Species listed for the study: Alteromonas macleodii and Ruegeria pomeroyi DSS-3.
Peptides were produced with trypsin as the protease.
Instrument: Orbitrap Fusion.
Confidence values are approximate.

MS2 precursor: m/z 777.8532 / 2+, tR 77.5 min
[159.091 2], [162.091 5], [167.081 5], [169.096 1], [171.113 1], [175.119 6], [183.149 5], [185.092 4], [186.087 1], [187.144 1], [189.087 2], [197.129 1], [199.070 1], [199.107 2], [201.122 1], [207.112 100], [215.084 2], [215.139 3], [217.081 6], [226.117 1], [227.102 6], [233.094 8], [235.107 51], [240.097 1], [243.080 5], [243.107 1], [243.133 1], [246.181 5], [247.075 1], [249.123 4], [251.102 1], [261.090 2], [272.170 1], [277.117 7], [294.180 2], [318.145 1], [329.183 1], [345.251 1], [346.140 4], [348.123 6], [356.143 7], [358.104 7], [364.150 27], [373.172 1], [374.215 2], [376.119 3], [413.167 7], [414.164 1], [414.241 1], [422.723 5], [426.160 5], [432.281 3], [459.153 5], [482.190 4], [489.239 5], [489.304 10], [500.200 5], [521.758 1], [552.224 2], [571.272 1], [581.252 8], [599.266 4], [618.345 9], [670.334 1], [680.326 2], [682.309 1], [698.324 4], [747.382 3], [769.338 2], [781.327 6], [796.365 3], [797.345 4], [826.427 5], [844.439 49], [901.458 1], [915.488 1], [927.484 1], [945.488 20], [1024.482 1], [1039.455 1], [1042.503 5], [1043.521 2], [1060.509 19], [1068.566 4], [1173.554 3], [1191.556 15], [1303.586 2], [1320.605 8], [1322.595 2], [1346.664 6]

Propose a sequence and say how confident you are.
SFEMDTPEEGSVVK [near certain, 99%]

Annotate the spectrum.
{"a2": 207.11, "b2": 235.11, "y8": 844.44, "b3": 364.15, "y9": 945.49, "y10": 1060.51, "y11": 1191.56, "y5": 489.30, "y6": 618.35, "y12": 1320.61, "internal EM-CO": 233.09, "internal PEE": 356.14, "internal PEEG": 413.17, "internal FE": 277.12, "internal EMD-H2O": 358.10, "internal MDT": 348.12, "internal PE": 227.10, "internal DT": 217.08, "y2": 246.18, "internal PEEGS": 500.20, "y8^2+": 422.72, "y10-H2O": 1042.50, "internal EM-H2O": 243.08, "y8-H2O": 826.43, "internal PEEGSV": 599.27, "b3-H2O": 346.14, "internal FE-CO": 249.12, "y4": 432.28, "y7": 747.38, "internal EMD": 376.12, "y11-H2O": 1173.55, "internal TP": 199.11, "precursor-NH3^2+": 769.34, "internal EM": 261.09, "internal DT-CO": 189.09, "internal MD": 247.08, "y10-H2O^2+": 521.76, "y3": 345.25, "y9-H2O": 927.48, "internal DT-H2O": 199.07, "internal TP-CO": 171.11, "internal EGSV": 373.17}

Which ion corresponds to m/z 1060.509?
m/z 1060.509, ion y10, the last 10 residues (DTPEEGSVVK), charge 1+.

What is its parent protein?
30S ribosomal protein S1 (rpsA, Q5LVA0, Ruegeria pomeroyi), residues 16 to 29.

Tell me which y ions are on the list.
y2, y3, y4, y5, y6, y7, y8, y9, y10, y11 and y12.